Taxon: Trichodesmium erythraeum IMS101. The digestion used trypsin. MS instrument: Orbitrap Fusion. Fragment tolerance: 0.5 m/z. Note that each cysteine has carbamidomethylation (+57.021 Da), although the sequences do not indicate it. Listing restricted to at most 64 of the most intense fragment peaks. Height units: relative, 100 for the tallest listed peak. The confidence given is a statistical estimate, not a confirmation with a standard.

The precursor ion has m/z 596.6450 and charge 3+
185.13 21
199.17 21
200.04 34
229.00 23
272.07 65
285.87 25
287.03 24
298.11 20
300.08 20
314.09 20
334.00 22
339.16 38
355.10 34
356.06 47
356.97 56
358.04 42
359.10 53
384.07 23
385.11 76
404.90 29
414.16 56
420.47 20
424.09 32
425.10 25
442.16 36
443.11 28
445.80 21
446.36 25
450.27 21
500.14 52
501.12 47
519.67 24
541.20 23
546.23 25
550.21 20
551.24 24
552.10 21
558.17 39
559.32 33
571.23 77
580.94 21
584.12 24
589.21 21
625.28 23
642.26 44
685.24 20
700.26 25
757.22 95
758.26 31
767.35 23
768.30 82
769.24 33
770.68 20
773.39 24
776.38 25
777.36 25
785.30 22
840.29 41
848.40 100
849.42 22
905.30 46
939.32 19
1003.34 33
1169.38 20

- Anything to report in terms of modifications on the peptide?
  Yes, it bears oxidation on M10.

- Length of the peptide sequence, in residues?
  It contains 17 residues.

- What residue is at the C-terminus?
  R, arginine.

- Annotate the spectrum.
  y7	757.22
y5	571.23
y3	385.11
y2 or b3	272.07
y4	500.14
y6	642.26
b5	442.16
y9	1003.34
y7 13C	758.26
b8-18	767.35
y6-17	625.28
b8	785.30

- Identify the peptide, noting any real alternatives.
  TGLGIITEVM(+15.99)DAADLPR [firm]

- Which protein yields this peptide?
  3-deoxy-D-arabinoheptulosonate-7-phosphate synthase (Tery_0171, Q11A11), residues 165 to 181.

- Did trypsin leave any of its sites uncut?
  No.

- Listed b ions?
  b5 and b8.

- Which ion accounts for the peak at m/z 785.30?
  m/z 785.30 is labelled b8, which refers to the first 8 residues (TGLGIITE), charge 1+.